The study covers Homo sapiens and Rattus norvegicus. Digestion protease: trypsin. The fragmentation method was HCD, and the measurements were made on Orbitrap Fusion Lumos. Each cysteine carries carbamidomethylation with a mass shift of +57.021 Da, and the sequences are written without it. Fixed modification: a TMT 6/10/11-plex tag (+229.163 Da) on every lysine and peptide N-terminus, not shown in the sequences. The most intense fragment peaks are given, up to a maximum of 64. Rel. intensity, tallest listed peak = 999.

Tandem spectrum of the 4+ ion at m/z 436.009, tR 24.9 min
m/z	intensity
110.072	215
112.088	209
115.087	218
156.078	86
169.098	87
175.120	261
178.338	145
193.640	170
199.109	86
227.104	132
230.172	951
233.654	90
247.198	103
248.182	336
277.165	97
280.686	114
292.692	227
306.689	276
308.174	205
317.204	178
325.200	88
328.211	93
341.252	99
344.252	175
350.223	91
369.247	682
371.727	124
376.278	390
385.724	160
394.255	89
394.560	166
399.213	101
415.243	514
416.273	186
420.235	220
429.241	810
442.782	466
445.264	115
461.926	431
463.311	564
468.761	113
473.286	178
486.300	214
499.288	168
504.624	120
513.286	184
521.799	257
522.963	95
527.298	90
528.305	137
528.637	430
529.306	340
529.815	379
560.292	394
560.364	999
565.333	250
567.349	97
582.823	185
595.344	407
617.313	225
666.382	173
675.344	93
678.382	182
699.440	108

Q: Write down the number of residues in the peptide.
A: 12 residues in total.

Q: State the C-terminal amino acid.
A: Lysine, written K.

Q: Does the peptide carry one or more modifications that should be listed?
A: No, none to report.

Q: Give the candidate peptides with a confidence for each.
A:
1) RPEASSPARPSK | firm

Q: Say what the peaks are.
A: {"imm(R-NH3)": 112.088, "internal PA": 169.098, "b1++": 193.640, "internal PE-CO": 199.109, "internal PE": 227.104, "intact tag": 230.172, "b2-NH3++": 233.654, "y3++": 280.686, "b3++": 306.689, "internal PAR": 325.200, "y4-NH3++": 350.223, "y1": 376.278, "b5++": 385.724, "y5++": 394.255, "b9+++": 394.560, "y10+++": 420.235, "b6++": 429.241, "y6++": 442.782, "y2": 463.311, "b7-H2O++": 468.761, "y7++": 486.300, "b8++": 513.286, "y8++": 529.815, "y3": 560.364, "y9++": 565.333, "b9-NH3++": 582.823, "b3-NH3": 595.344, "b4-NH3": 666.382, "y11++": 678.382, "y4-NH3": 699.440}

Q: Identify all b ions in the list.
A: b1, b3, b5, b6, b8 and b9.

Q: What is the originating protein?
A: Receptor-type tyrosine-protein phosphatase N2 (PTPRN2, Q92932, Homo sapiens), residues 119 to 130.

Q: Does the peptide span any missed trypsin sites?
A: Missed sites: 0.

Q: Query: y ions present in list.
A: y1, y2, y3, y5, y6, y7, y8, y9, y10 and y11.